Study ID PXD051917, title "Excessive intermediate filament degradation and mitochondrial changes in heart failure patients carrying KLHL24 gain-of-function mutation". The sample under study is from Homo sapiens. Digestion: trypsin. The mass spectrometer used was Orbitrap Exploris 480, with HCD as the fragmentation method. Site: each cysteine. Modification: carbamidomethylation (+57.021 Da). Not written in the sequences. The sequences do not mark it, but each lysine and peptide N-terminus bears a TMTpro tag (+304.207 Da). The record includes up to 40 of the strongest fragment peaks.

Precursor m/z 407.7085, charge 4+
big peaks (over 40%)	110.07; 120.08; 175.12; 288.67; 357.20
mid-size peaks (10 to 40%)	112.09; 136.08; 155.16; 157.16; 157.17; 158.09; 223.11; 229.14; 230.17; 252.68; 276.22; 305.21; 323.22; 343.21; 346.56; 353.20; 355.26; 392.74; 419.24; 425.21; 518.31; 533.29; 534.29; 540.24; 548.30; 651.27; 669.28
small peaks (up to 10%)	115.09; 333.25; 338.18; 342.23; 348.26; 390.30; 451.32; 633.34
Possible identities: {"RDHVFEDSYR": "99%"}
Elemental formula: C65[13C]7H107N19[15N]2O22
Calculated mass: 1626.8075 Da
Share of listed intensity explained: 57%
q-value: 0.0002
Protein's organism: Homo sapiens
Precursor neutral mass: 1626.805 Da
Residues the ladder does not order: R1-D2, V4-F5
Fragment matches: 110.07 is imm. H, 112.09 is imm. R-NH3, 120.08 is imm. F, 136.08 is imm. Y, 158.09 is y1-NH3, 175.12 is y1, 288.67 is b2 2+, 305.21 is tag ion, 338.18 is y2, 357.20 is b3 2+, 425.21 is y3, 540.24 is y4, 651.27 is y5-H2O, 669.28 is y5